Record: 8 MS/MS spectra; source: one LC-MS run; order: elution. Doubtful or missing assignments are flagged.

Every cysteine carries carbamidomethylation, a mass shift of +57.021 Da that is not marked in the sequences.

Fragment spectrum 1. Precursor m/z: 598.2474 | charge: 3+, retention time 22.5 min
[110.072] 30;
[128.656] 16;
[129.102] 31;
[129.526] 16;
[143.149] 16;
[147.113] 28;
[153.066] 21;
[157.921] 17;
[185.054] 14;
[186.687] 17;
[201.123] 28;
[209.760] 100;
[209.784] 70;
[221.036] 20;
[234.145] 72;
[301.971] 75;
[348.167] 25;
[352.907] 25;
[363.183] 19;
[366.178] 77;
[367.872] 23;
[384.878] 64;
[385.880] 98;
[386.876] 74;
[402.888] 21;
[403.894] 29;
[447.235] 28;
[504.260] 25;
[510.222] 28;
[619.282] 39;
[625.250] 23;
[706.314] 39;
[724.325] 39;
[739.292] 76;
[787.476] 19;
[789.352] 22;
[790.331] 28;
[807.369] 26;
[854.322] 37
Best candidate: EVHVGDSTNDNN[Deamidated]M[Oxidation]ESK
Conf.: 90%
Other contenders: EVHVGDSTNDN[Deamidated]NM[Oxidation]ESK (confidence 5%)
The site of the modification is ambiguous.
PTMs: deamidation on N12 and oxidation on M13
Error: -0.8 ppm
Share of listed intensity explained: 46%
Identified fragments (first sequence): b3 (366.18); y6 (739.29); y2 (234.15); b6-H2O (619.28); b7-H2O (706.31); b7 (724.33); y7 (854.32); y1-H2O (129.10); Imm-H (110.07); a2 (201.12); y4 (510.22); b4-H2O (447.24); y1 (147.11); b8-H2O (807.37); b3-H2O (348.17); b5-H2O (504.26); y5 (625.25); y3 (363.18)

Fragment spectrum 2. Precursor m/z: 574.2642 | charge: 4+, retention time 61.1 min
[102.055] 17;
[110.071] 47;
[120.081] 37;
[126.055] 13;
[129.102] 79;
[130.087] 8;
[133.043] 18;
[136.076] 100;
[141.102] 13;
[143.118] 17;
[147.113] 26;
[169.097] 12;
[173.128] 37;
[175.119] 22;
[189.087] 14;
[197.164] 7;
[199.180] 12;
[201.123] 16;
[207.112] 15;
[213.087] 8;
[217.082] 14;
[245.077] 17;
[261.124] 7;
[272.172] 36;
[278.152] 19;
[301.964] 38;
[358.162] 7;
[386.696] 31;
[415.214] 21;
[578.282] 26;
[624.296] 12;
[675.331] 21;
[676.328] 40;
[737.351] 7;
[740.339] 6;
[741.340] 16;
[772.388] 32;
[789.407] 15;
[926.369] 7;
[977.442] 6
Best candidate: KLSLPDHHDSFDCYYHMK via the M+1 peak
Conf.: 90%
Other contenders: none in contention
PTMs: only the fixed ones
Share of listed intensity explained: 46%
Identified fragments: Imm-Y (136.08); y1-H2O (129.10); Imm-H (110.07); Imm-F (120.08); y1 (147.11); y4 (578.28); y3 (415.21); y2 (278.15); Imm-C(cam) (133.04); y5 (741.34); y1-NH3 (130.09); y14++ (926.37); y2-NH3 (261.12)

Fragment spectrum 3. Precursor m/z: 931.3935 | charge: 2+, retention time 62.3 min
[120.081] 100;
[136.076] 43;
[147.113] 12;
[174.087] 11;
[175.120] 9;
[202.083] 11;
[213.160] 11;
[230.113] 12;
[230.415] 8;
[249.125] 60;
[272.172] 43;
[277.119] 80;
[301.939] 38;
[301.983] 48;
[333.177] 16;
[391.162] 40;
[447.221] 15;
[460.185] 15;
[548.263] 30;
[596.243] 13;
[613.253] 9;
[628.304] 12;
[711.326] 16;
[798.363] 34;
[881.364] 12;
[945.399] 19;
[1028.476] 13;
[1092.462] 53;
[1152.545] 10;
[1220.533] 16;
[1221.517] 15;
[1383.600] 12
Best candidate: FENSYQFM[Oxidation]SYTNGEK via the M+1 peak
Conf.: 99%
Other contenders: none in contention
PTMs: oxidation on M8
Share of listed intensity explained: 71%
Identified fragments: Imm-F (120.08); b2 (277.12); a2 (249.13); y9 (1092.46); Imm-Y (136.08); b3 (391.16); y7 (798.36); y5 (548.26); y8 (945.40); y10 (1220.53); y3 (333.18); y6 (711.33); b4-H2O (460.19); y4 (447.22); y9-CH4SO (1028.48); y1 (147.11); y11 (1383.60); int. NS (202.08); int. NS-CO (174.09)

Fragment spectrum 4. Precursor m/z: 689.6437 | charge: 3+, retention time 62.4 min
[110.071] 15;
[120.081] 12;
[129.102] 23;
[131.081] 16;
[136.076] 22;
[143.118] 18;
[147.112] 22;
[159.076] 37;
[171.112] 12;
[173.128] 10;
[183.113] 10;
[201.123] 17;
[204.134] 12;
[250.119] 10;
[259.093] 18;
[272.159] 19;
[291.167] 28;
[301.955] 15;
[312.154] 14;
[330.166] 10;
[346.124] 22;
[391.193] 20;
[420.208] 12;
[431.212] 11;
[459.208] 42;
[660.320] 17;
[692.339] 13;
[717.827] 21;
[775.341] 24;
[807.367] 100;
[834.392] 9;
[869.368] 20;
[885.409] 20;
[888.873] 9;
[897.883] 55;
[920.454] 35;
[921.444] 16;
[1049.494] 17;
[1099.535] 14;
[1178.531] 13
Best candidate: TGLGGMDN[Deamidated]GYTIDHNVESGK via the M+1 peak
Conf.: 90%
Other contenders: none in contention
PTMs: deamidation on N8
Share of listed intensity explained: 53%
Identified fragments: y17++ (897.88); b2 (159.08); y3 (291.17); y14++ (775.34); y1-H2O (129.10); Imm-Y (136.08); y1 (147.11); y13++ (717.83); y8 (885.41); y16++ (869.37); b3 (272.16); int. GL-CO (143.12); y12++ (660.32); a2 (131.08); Imm-H (110.07); int. TID-H2O (312.15); y10 (1099.54); y4 (420.21); int. GL (171.11); y2 (204.13); int. TID (330.17); y17-H2O++ (888.87)

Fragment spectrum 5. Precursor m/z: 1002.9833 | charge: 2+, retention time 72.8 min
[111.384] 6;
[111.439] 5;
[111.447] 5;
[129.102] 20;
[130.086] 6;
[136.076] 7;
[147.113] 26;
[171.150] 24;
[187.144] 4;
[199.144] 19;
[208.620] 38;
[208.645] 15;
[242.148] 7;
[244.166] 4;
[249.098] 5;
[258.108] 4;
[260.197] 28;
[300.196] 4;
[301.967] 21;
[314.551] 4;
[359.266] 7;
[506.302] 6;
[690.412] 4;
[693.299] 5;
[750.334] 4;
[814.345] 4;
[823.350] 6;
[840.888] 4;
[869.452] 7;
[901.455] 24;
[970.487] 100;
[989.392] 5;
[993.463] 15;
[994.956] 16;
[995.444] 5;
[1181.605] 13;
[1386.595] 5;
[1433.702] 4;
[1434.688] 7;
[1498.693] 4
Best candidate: SDGEGEEERPVEALM[Oxidation]VLK via the M+1 peak
Conf.: 90%
Other contenders: none in contention
PTMs: oxidation on M15
Share of listed intensity explained: 54%
Identified fragments: precursor-CH4SO++ (970.49); y2 (260.20); y1 (147.11); y16++ (901.46); y1-H2O (129.10); precursor-H2O++ (993.46); y3 (359.27); y16-CH4SO++ (869.45); b15++ (823.35); y4 (506.30); y1-NH3 (130.09); b13++ (693.30); b9 (989.39); y6 (690.41); b14 (1498.69); b15-H2O++ (814.35)

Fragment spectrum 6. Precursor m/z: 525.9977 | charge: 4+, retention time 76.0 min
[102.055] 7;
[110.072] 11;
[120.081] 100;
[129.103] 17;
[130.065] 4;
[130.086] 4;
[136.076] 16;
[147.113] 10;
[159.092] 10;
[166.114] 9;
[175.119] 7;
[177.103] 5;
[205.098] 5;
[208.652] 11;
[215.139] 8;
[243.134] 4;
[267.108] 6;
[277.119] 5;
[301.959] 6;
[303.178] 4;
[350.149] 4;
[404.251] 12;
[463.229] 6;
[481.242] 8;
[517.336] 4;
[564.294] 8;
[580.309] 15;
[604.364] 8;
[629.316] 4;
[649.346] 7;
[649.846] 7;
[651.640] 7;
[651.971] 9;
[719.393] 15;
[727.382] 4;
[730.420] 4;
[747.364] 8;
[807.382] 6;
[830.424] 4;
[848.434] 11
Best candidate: unidentified

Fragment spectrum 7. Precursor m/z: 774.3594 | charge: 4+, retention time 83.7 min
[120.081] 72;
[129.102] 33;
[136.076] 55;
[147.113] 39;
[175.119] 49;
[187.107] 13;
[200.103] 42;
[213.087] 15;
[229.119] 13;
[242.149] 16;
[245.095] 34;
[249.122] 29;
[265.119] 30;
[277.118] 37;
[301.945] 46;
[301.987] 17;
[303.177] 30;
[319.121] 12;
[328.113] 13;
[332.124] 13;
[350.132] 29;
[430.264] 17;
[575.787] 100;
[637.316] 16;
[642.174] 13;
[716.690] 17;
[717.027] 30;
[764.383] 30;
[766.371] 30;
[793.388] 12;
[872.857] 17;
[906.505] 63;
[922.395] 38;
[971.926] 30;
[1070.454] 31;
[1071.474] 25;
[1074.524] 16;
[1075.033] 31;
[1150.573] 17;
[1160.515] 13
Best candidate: CWDANPDKRPEMDEVVPM[Oxidation]LESIDTTK via the M+2 peak
Conf.: 60%
Other contenders: none in contention
Identified fragments: y10++ (575.79); y1 (147.11); b15++ (922.40); y1-H2O (129.10); b16++ (971.93); y10 (1150.57); b14++ (872.86); a2 (319.12); y7 (793.39)

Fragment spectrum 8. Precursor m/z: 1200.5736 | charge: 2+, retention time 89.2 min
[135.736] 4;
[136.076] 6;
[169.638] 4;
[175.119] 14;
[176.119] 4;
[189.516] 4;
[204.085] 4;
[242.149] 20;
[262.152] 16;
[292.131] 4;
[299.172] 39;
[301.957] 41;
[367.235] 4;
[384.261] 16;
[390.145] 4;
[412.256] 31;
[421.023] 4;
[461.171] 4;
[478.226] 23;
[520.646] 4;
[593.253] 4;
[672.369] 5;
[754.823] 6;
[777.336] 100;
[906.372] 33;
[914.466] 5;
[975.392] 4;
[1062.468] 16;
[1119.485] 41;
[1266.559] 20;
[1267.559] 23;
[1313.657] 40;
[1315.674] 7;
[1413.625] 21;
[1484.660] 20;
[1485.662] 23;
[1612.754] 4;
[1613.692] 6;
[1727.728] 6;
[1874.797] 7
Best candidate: IQGLIM[Oxidation]NQAFFGGVEPSDSESR via the M+2 peak
Conf.: 50%
Other contenders: IQGLIM[Oxidation]NQ[Deamidated]AFFGGVEPSDSESR via the M+1 peak (confidence 35%); IQGLIM[Oxidation]N[Deamidated]QAFFGGVEPSDSESR via the M+1 peak (confidence 10%)
The extra dalton could be deamidation or an isotope peak.
Identified fragments (first sequence): y7 (777.34); y11 (1119.49); b3 (299.17); y8 (906.37); b4 (412.26); y4 (478.23); y12 M+1 (1267.56); y14 M+1 (1485.66); y13 (1413.63); b2 (242.15); y12 (1266.56); y14 (1484.66); a4 (384.26); y2 (262.15); y10 (1062.47); y1 (175.12); b8 (914.47); b6 (672.37); int. M[Oxidation]NQ (390.15); y5 (593.25)

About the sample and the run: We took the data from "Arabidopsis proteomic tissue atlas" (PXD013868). Biological source: Arabidopsis thaliana. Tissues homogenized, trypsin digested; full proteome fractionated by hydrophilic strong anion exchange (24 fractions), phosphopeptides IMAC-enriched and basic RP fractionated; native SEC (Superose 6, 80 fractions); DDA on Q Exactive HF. Experimental condition: strain: Columbia-0; genotype: wild type. The protease here was trypsin. Instrument: Q Exactive HF; fragmentation: HCD.